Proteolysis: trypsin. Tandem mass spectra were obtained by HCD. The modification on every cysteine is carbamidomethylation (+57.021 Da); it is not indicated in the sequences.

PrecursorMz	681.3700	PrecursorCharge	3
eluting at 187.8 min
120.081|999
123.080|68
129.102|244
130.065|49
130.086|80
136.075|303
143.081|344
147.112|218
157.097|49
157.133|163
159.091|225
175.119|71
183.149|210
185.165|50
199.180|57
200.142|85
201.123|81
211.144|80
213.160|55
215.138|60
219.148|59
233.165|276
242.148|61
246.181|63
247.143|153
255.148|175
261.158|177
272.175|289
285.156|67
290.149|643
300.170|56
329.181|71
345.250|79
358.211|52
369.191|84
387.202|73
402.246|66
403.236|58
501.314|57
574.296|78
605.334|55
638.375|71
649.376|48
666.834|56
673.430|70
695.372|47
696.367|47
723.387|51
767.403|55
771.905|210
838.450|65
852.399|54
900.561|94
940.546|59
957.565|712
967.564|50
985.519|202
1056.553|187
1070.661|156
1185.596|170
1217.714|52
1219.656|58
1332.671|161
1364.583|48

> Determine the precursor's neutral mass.
2041.088 Da, where the mass equals 3 times (m/z − 1.00728).

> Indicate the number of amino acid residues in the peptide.
Peptide length = 17 residues.

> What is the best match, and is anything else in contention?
{"WLSLPLFEAFAQ(deam)HVLNR": "high"}

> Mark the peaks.
Imm-F: 120.08
Imm-W: 159.09
y1: 175.12
a2: 272.18
internal AFA: 290.15
b2: 300.17
internal PLF: 358.21
b3-H2O: 369.19
b3: 387.20
y3: 402.25
y4: 501.31
y5: 638.38
y11^2: 666.83
y12^2: 723.39
y6: 767.40
y13^2: 771.91
y7: 838.45
y8: 985.52
y9: 1056.55
y10: 1185.60
y11: 1332.67

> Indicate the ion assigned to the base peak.
The identity of the m/z 120.081 peak is Imm-F: the immonium ion of phenylalanine.

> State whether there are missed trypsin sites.
Missed sites: 0.